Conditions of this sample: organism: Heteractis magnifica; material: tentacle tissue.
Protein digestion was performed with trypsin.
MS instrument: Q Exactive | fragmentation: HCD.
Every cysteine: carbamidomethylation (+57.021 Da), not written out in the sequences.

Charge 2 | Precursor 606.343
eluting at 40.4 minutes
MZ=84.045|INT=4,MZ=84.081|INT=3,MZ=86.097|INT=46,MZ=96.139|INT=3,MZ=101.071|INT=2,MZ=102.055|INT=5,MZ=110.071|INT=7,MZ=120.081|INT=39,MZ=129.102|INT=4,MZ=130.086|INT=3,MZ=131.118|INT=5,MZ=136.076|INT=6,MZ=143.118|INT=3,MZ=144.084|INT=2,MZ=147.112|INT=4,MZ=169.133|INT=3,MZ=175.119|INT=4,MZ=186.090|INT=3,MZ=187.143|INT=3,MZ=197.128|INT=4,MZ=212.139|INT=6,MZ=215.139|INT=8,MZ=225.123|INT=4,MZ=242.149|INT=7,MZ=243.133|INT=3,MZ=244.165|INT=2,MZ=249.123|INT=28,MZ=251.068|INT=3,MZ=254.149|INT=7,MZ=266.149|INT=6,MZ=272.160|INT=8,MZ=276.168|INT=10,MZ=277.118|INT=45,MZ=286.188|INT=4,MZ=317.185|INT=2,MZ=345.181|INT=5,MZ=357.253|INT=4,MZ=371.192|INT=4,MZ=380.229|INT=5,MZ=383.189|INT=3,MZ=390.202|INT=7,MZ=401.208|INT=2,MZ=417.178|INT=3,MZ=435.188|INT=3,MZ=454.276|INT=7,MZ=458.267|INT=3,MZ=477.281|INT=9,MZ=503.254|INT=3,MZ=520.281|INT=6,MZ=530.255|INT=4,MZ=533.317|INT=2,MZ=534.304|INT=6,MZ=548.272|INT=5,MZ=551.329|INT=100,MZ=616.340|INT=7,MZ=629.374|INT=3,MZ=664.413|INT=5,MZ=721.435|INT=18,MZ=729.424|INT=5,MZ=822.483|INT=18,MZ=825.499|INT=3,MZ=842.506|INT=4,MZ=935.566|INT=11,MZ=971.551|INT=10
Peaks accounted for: no assignments
ID: no reliable match
Observed mass: 1210.671 Da